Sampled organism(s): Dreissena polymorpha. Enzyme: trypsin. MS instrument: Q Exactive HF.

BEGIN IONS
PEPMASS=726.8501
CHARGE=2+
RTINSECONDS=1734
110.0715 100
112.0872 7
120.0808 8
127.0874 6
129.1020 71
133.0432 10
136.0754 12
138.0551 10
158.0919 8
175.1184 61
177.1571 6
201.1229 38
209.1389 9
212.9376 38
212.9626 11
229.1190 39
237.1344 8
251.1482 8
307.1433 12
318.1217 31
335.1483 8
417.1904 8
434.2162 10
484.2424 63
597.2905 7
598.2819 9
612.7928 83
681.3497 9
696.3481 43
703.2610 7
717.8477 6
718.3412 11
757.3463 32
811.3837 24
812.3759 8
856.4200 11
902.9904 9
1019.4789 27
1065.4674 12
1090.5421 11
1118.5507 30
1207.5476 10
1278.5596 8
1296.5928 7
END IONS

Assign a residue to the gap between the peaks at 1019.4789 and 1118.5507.
Here the gap is 99.0718, a match for valine (V) with its residue mass of 99.0684.

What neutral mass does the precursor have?
Neutral mass = 2 × (m/z − 1.00728) = 1451.686 Da.

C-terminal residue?
That is arginine (R).

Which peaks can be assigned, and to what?
immonium R-NH3 (112.0872); immonium C(cam) (133.0432); immonium Y (136.0754); y1-NH3+ (158.0919); y1+ (175.1184); a2+ (201.1229); b2+ (229.1190); y2-NH3+ (318.1217); y2+ (335.1483); y3-NH3+ (417.1904); y3+ (434.2162); y7++ (484.2424); y4+ (597.2905); y10++ (612.7928); y5+ (696.3481); precursor-H2O++ (717.8477); precursor-NH3++ (718.3412); b7+ (757.3463); y6+ (811.3837); b8+ (856.4200); b9+ (1019.4789); y8-NH3+ (1065.4674); b10+ (1118.5507); y10-NH3+ (1207.5476); b11+ (1278.5596)

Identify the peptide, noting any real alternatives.
VEAADRDVYVC[Carbamidomethyl]R
Probability: 99%